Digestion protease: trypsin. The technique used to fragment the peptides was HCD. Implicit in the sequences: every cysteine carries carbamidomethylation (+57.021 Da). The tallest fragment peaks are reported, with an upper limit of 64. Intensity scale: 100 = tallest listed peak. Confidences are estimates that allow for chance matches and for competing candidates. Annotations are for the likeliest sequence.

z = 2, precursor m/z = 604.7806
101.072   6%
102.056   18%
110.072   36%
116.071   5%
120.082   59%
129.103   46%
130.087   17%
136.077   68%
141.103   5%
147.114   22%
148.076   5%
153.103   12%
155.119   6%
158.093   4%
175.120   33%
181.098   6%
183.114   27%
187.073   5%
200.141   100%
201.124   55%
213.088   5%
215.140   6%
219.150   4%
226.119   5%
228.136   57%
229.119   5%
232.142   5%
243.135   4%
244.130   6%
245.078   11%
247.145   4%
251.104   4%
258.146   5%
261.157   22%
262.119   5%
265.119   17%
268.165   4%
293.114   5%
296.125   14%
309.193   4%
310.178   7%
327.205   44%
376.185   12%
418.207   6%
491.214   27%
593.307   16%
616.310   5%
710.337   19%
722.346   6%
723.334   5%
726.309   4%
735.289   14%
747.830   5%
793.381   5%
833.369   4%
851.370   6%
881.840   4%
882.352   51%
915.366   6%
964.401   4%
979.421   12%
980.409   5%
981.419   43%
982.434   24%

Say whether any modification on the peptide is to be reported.
Yes, the peptide bears deamidation on N7.

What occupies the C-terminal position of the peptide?
That is lysine (K).

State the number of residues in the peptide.
Residue count: 10.

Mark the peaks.
imm E	102.056
imm F	120.082
y1-H2O	129.103
y1-NH3	130.087
y1	147.114
a2	200.141
VF-CO internal	219.150
b2	228.136
y2-NH3	244.130
ED internal	245.078
VF internal	247.145
y2	261.157
b3-H2O	309.193
b3-NH3	310.178
b3	327.205
y3	376.185
y4	491.214
y6	735.289
b7	833.369
y7	882.352
y8-NH3	964.401
y8	981.419

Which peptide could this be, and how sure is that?
NLVFEDN[+0.9840]DNK
Conf.: 99%

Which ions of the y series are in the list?
y1, y2, y3, y4, y6, y7 and y8.

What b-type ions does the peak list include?
b2, b3 and b7.